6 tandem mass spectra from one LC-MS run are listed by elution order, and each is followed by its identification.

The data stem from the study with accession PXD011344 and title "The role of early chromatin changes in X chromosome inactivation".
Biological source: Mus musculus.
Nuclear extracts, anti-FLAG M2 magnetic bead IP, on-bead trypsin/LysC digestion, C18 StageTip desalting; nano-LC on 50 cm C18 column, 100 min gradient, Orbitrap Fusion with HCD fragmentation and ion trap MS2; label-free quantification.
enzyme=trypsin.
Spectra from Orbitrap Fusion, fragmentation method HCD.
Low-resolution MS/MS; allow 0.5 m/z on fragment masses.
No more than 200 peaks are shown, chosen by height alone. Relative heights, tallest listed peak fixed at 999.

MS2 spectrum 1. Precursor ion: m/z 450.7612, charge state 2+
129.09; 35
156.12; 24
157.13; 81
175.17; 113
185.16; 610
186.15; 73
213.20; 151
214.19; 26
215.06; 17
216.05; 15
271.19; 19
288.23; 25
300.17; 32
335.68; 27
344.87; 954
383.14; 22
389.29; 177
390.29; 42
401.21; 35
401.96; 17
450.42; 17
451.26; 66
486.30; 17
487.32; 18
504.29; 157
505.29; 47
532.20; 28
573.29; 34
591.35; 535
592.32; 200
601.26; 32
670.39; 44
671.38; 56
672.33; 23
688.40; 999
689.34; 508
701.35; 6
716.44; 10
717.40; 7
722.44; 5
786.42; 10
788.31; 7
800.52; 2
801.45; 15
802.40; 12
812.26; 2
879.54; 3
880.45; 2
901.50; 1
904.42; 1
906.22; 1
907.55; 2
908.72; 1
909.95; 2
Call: VLPSDTLR
ID confidence: 0.99
Next best: none found
PTMs: none
Calculated mass: 899.5076 Da
Protein's organism: Mus musculus
Labelled peaks:
175.17 y1
288.23 y2
389.29 y3
504.29 y4
591.35 y5
688.40 y6
344.87 y6^2+
401.21 y7^2+
213.20 b2
157.13 y1-H2O
573.29 y5-H2O
670.39 y6-H2O
671.38 y6-NH3
335.68 y6-H2O^2+
185.16 a2
390.29 y3 13C
505.29 y4 13C
592.32 y5 13C
672.33 y6-NH3 13C
689.34 y6 13C

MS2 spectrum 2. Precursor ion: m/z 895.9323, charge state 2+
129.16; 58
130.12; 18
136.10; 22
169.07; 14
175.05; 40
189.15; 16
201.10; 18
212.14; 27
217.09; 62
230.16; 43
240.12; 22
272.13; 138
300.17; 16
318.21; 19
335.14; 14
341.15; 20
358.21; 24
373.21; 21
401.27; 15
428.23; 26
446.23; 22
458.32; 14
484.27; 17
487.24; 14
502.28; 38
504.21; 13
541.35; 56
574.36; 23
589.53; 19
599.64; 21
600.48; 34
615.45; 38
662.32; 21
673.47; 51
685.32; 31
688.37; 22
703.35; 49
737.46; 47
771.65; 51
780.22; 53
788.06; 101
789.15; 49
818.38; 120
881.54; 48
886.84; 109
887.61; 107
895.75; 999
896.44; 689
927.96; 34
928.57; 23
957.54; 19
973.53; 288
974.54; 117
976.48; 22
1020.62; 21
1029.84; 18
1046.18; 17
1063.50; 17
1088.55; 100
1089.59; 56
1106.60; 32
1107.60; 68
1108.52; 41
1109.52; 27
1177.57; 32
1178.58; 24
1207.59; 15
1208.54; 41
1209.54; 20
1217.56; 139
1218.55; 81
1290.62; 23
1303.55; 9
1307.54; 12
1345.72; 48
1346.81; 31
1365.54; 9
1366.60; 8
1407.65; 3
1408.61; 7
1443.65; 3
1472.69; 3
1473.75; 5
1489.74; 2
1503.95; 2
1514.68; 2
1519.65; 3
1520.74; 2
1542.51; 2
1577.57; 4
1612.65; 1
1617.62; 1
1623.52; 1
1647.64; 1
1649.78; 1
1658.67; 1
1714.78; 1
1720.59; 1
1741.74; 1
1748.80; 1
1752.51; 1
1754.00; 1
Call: SETQKEDPFNLTEPR
ID confidence: 0.99
Next best: none found
PTMs: none
Calculated mass: 1789.8483 Da
Protein's organism: Mus musculus
Labelled peaks:
175.05 y1
272.13 y2
401.27 y3
502.28 y4
615.45 y5
973.53 y8
487.24 y8^2+
1088.55 y9
1217.56 y10
1345.72 y11
673.47 y11^2+
737.46 y12^2+
788.06 y13^2+
217.09 b2
318.21 b3
446.23 b4
574.36 b5
703.35 b6
818.38 b7
458.32 b8^2+
484.27 y4-H2O
600.48 y10-H2O^2+
300.17 b3-H2O
428.23 b4-H2O
685.32 b6-H2O
189.15 a2
886.84 parent-H2O^2+
974.54 y8 13C
1089.59 y9 13C
1218.55 y10 13C
1346.81 y11 13C

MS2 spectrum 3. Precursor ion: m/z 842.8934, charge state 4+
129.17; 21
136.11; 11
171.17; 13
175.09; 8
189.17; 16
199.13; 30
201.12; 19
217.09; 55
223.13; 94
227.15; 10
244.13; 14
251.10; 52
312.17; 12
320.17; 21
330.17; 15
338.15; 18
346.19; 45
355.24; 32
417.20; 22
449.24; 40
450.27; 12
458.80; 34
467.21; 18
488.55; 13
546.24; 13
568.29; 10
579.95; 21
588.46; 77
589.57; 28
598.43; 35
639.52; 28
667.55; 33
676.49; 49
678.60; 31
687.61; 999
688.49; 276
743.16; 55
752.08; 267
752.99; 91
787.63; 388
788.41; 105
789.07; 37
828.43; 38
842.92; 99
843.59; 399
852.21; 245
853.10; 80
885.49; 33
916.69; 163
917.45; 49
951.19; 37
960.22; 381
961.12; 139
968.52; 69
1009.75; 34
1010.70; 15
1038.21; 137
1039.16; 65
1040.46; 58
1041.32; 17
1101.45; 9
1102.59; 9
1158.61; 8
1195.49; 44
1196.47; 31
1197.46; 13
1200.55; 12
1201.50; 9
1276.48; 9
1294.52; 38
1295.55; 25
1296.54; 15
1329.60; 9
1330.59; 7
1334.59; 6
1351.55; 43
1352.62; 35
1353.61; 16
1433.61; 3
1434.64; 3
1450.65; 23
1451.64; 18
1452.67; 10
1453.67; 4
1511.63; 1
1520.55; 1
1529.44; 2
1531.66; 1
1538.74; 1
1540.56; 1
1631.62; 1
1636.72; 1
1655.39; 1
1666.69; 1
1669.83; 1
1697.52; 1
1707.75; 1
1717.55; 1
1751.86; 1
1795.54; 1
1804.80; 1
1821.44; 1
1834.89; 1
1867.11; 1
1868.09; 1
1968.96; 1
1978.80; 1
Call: SYSEPEKMNEVGVSEEAEPTPCGPPRPAQPR
ID confidence: 0.99
Next best: none found
PTMs: none
Calculated mass: 3367.5449 Da
Protein's organism: Mus musculus
Labelled peaks:
588.46 y11^2+
687.61 y13^2+
752.08 y14^2+
787.63 y15^2+
852.21 y16^2+
916.69 y17^2+
960.22 y18^2+
1009.75 y19^2+
1040.46 y29^3+
251.10 b2
1195.49 b10
598.43 b10^2+
1294.52 b11
1351.55 b12
676.49 b12^2+
1450.65 b13
951.19 y18-H2O^2+
320.17 b3-H2O
449.24 b4-H2O
223.13 a2
1038.21 y20^2+ or b19-H2O^2+
450.27 b4-H2O 13C
1196.47 b10 13C
1295.55 b11 13C
1352.62 b12 13C
1451.64 b13 13C

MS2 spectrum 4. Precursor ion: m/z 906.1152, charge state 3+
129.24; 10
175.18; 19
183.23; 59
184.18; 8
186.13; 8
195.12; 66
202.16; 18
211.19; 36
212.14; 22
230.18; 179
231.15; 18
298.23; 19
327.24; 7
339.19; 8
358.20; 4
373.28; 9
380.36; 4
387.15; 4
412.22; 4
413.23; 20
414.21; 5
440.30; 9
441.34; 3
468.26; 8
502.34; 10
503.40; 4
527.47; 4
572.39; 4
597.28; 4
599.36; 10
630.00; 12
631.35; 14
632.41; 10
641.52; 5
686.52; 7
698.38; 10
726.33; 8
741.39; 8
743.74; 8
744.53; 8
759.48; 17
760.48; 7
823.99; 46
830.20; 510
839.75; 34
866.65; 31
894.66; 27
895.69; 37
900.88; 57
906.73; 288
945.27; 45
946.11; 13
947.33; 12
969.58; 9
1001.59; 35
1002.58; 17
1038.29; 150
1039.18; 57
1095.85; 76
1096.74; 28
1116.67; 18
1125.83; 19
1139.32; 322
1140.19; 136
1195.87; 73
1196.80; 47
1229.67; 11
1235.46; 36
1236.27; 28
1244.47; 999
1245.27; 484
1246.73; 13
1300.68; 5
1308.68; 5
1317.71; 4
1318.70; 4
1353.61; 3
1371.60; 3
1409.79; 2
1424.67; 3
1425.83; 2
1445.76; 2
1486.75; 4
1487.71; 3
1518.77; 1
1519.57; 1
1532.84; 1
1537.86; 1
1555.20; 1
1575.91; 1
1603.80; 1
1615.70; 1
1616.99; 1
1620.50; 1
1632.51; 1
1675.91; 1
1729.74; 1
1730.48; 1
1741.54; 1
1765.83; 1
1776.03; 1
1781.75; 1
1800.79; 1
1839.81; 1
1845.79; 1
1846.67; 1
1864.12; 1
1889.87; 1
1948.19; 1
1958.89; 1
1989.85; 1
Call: TQPLSDGEVTSRSELDELQEEVVR
ID confidence: 0.99
Next best: none found
PTMs: none
Calculated mass: 2715.3199 Da
Protein's organism: Mus musculus
Labelled peaks:
1001.59 y8
895.69 y15^2+
945.27 y16^2+
1038.29 y18^2+
1095.85 y19^2+
1139.32 y20^2+
1195.87 y21^2+
1244.47 y22^2+
830.20 y22^3+
230.18 b2
1002.58 y8 13C

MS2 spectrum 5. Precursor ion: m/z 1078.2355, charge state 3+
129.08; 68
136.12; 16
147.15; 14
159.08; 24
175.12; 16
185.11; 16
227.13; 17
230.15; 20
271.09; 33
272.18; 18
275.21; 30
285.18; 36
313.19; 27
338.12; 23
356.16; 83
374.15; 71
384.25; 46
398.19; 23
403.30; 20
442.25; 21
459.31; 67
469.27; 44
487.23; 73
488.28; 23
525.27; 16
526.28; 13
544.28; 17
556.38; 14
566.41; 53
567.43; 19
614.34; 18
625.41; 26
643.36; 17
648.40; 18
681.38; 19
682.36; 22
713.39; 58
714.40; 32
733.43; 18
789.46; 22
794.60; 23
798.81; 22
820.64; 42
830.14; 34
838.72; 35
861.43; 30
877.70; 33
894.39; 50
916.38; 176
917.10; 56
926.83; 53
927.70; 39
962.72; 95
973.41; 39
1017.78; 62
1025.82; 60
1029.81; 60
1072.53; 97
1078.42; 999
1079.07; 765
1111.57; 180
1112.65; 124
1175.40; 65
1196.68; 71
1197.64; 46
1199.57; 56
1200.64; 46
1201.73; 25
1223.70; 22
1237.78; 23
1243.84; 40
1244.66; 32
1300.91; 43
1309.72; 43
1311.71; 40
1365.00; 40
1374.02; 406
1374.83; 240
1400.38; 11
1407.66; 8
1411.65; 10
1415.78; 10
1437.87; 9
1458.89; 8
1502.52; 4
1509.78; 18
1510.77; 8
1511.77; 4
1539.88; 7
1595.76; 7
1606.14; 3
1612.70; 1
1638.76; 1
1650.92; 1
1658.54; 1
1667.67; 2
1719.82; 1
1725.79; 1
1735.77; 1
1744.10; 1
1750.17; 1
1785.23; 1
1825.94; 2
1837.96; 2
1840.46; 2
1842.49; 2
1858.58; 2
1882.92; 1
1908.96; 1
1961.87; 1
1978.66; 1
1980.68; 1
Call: SAASGIPYHSEVPVSLKEAICEVALDYKKK
ID confidence: 0.99
Next best: none found
PTMs: none
Calculated mass: 3231.6850 Da
Protein's organism: Mus musculus
Labelled peaks:
147.15 y1
275.21 y2
403.30 y3
566.41 y4
681.38 y5
794.60 y6
1196.68 y10
1309.72 y11
1509.78 y13
1837.96 y16
1017.78 y18^2+
1175.40 y21^2+
1243.84 y22^2+
1374.02 y24^2+
916.38 y24^3+
1458.89 y26^2+
1025.82 y28^3+
159.08 b2
230.15 b3
374.15 b5
487.23 b6
1199.57 b12
1595.76 b16
926.83 b18^2+
962.72 b19^2+
1415.78 b27^2+
1029.81 b29^3+
129.08 y1-H2O
356.16 b5-H2O
469.27 b6-H2O
789.46 b16-H2O^2+
459.31 a6
556.38 a7
136.12 immonium Y
488.28 b6 13C
567.43 y4 13C
1197.64 y10 13C
1200.64 b12 13C
1510.77 y13 13C

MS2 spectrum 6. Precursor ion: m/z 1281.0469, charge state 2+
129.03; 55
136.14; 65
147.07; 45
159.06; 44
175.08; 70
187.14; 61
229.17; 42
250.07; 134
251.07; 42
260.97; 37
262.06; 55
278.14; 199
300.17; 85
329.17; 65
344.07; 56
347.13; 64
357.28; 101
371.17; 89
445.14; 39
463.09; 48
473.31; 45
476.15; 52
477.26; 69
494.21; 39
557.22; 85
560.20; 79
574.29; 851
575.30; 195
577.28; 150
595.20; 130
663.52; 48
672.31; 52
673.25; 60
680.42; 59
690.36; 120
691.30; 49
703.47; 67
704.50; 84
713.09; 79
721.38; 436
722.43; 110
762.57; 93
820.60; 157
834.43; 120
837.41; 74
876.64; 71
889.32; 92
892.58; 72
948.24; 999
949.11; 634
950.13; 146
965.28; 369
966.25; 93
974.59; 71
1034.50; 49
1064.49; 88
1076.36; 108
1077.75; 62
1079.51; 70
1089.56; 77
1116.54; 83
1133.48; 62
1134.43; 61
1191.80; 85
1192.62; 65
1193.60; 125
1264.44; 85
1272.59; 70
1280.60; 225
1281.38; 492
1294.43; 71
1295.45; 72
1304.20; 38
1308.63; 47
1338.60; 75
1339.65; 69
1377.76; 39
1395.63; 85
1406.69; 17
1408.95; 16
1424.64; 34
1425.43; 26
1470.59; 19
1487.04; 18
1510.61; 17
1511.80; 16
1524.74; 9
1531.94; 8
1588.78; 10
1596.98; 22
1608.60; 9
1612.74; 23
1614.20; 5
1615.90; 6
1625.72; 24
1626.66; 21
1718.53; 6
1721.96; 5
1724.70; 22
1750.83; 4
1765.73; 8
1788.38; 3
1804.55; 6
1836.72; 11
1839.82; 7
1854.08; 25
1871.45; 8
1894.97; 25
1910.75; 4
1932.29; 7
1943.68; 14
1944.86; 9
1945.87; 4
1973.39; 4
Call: NYSETIEVDDSDEDDIFPTNSR
ID confidence: 0.99
Next best: none found
PTMs: none
Calculated mass: 2560.0725 Da
Protein's organism: Mus musculus
Labelled peaks:
175.08 y1
262.06 y2
574.29 y5
721.38 y6
834.43 y7
1064.49 y9
1193.60 y10
1308.63 y11
1395.63 y12
1625.72 y14
1724.70 y15
278.14 b2
494.21 b4
595.20 b5
837.41 b7
1612.74 b14
557.22 y5-NH3
703.47 y6-H2O
1133.48 y20-H2O^2+
260.97 b2-NH3
347.13 b3-H2O
476.15 b4-H2O
577.28 b5-H2O
690.36 b6-H2O
250.07 a2
680.42 a6
136.14 immonium Y
575.30 y5 13C
722.43 y6 13C
1626.66 y14 13C